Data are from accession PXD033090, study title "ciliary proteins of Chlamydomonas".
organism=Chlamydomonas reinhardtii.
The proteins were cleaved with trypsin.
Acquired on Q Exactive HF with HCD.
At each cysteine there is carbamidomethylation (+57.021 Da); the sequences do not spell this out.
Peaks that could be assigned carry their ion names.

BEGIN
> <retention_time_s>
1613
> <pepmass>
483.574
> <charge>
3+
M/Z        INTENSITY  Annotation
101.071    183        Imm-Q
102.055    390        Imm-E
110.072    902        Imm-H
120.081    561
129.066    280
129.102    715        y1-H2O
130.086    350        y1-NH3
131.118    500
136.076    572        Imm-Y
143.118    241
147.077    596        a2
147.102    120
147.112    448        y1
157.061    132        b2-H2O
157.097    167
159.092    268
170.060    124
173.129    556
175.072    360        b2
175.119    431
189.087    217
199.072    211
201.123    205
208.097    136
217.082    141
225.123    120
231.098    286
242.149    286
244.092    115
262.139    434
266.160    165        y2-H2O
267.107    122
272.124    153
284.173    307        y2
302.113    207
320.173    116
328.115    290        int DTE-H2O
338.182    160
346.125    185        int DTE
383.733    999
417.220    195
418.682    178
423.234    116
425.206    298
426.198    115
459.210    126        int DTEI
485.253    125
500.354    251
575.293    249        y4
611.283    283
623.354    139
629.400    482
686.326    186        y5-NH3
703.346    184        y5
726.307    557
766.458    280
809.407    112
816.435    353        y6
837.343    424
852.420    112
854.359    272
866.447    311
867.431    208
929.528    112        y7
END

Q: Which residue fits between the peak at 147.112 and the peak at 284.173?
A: Peak-to-peak difference 137.061; matches histidine (H), residue mass 137.059.

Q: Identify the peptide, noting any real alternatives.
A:
* SSDTEILQYQHK (very strong, 99%)

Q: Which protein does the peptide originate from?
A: Dynein regulatory complex protein 12 (CHLRE_03g156300v5, A0A2K3DW17), residues 125 to 136.

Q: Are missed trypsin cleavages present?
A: Missed sites: 0.